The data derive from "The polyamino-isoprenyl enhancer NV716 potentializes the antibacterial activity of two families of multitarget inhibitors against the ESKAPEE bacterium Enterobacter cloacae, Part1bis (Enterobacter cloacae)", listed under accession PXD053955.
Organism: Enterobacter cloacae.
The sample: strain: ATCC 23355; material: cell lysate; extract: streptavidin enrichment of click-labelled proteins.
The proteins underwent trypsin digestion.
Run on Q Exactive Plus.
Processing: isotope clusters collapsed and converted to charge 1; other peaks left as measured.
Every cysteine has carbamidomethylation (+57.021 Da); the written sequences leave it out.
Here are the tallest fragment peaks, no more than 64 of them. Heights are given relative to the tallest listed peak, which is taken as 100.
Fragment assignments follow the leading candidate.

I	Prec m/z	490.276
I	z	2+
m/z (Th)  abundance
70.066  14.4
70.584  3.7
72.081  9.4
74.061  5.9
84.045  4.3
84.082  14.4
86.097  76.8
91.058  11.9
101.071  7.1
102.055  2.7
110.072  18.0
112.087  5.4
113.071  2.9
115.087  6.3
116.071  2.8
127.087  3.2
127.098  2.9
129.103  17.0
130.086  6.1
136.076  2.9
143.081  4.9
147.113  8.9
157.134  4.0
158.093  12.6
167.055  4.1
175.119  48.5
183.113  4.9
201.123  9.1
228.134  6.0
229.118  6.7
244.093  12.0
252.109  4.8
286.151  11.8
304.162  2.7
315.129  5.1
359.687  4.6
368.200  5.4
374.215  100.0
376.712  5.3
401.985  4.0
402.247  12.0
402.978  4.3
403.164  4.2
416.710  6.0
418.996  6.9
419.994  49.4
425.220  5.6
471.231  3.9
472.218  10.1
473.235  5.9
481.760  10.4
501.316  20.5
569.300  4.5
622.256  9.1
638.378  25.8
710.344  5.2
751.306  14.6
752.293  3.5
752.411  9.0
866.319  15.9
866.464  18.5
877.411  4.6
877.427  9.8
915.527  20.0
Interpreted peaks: Imm-L/I at 86.097, y1 at 175.119, y5 at 638.378, y4 at 501.316, y7 at 866.464, Imm-H at 110.072, y1-NH3 at 158.093, y3 at 402.247, precursor-NH3++ at 481.760, Imm-V at 72.081, y6 at 752.411, b2 at 228.134, y7-NH3++ at 425.220, y6-NH3++ at 368.200, Imm-R-NH3 at 112.087, y6++ at 376.712
Peptide matches:
1) INNHVINR | 99%
Mods: none
Matched intensity: 38%